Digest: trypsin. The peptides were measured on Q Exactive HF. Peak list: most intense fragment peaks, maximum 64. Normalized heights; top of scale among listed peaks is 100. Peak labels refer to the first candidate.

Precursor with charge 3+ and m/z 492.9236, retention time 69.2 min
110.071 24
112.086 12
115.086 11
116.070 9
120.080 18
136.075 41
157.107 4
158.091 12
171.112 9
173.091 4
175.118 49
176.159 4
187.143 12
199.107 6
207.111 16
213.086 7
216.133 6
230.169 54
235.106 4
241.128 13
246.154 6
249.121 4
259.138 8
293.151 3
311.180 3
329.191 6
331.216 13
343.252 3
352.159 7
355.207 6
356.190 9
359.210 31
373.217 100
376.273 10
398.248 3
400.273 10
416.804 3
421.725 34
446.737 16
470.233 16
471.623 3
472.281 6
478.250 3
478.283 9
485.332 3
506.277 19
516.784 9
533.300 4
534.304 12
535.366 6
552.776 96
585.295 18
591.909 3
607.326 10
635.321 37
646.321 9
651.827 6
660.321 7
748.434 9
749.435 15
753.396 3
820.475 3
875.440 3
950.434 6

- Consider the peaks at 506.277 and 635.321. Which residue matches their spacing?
  A gap of 129.044 fits glutamate (E), residue mass 129.043.

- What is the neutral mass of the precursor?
  1475.749 Da, i.e. (m/z − 1.00728) × 3.

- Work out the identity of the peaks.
  y1 +R 175.118, y3 +PT 373.217, y5 +PD 585.295, y5++ 293.151, y7++ +TR 421.725, b1 +(tmt)-E 359.210, b2 +F 506.277, b3 +E 635.321, b5++ +TR 446.737, b7++ +PD 552.776, b9++ +PT 651.827, y1-H2O 157.107, y1-NH3 158.091, y2-NH3 259.138, y3-H2O 355.207, y3-NH3 356.190, y4-H2O 470.233, b5-NH3 875.440, a1 331.216, a2 478.283, a3 607.326, internal PT-CO 171.112, internal PT 199.107, internal PD 213.086, R-NH3 immonium 112.086, F immonium 120.080, cleaved tag 230.169

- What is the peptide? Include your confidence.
  * (tmt)-EFETRPDPTR	0.99